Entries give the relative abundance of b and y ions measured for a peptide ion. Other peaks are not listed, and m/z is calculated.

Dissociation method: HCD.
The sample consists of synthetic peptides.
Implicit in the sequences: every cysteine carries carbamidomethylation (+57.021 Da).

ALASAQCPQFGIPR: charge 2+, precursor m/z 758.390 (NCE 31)
[
175.119 (12) <y1>
185.128 (40) <b2>
256.166 (15) <b3>
272.172 (77) <y2>
343.198 (8) <b4>
385.256 (6) <y3>
407.732 (5) <y7^2>
414.235 (6) <b5>
442.277 (22) <y4>
487.747 (3) <y8^2>
589.346 (14) <y5>
702.324 (3) <b7>
717.404 (2) <y6>
814.457 (100) <y7>
974.488 (65) <y8>
1102.546 (36) <y9>
1173.583 (20) <y10>
1260.615 (20) <y11>
1331.652 (12) <y12>
]

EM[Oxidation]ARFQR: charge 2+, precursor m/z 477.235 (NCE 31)
[
175.119 (100) <y1>
277.085 (4) <b2>
303.178 (20) <y2>
303.677 (5) <y4^2>
339.196 (25) <y5^2>
412.713 (42) <y6^2>
450.246 (58) <y3>
651.292 (5) <b5>
779.350 (18) <b6>
]

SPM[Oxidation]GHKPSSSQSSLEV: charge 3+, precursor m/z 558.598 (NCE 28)
[
118.086 (74) <y1>
185.092 (9) <b2>
247.129 (17) <y2>
570.759 (20) <b11^2>
614.275 (24) <b12^2>
654.303 (15) <b6>
657.791 (92) <b13^2>
714.333 (100) <b14^2>
778.854 (90) <b15^2>
]

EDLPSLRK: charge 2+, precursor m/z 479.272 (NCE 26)
[
147.113 (2) <y1>
245.077 (37) <b2>
252.169 (1) <y4^2>
300.695 (33) <y5^2>
303.214 (2) <y2>
357.237 (34) <y6^2>
358.161 (6) <b3>
414.751 (3) <y7^2>
416.298 (2) <y3>
455.214 (1) <b4>
503.330 (11) <y4>
600.383 (100) <y5>
713.467 (7) <y6>
811.431 (2) <b7>
828.494 (2) <y7>
]

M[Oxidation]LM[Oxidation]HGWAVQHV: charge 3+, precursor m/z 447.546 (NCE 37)
[
118.086 (12) <y1>
241.640 (1) <y4^2>
255.145 (100) <y2>
261.127 (6) <b2>
273.114 (1) <b4^2>
383.204 (15) <y3>
408.162 (7) <b3>
467.238 (5) <y8^2>
482.272 (16) <y4>
540.756 (1) <y9^2>
545.221 (2) <b4>
553.309 (26) <y5>
602.242 (1) <b5>
739.389 (4) <y6>
796.410 (8) <y7>
859.359 (3) <b7>
933.469 (2) <y8>
]

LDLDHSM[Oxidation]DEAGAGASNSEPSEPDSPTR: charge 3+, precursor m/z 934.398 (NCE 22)
[
175.119 (1) <y1>
336.669 (4) <y6^2>
373.219 (9) <y3>
460.251 (8) <y4>
493.233 (48) <y9^2>
557.754 (2) <y10^2>
572.235 (2) <b10^2>
575.278 (1) <y5>
594.288 (2) <b5>
600.745 (4) <b11^2>
636.264 (4) <b12^2>
658.292 (2) <y12^2>
664.775 (16) <b13^2>
672.331 (53) <y6>
700.293 (14) <b14^2>
701.808 (5) <y13^2>
737.326 (2) <y14^2>
743.809 (7) <b15^2>
765.837 (4) <y15^2>
800.831 (8) <b16^2>
801.356 (11) <y16^2>
828.356 (2) <b7>
829.866 (3) <y17^2>
844.347 (19) <b17^2>
865.385 (2) <y18^2>
888.406 (5) <y8>
908.868 (29) <b18^2>
943.383 (4) <b8>
985.458 (100) <y9>
1000.911 (1) <b20^2>
1065.432 (9) <b21^2>
1072.425 (6) <b9>
1114.501 (11) <y10>
1143.462 (11) <b10>
1171.472 (2) <b23^2>
1200.484 (3) <b11>
1201.533 (12) <y11>
1271.521 (14) <b12>
1315.576 (7) <y12>
1328.542 (4) <b13>
1399.579 (9) <b14>
1402.608 (7) <y13>
1486.611 (3) <b15>
1530.667 (2) <y15>
1816.729 (6) <b18>
]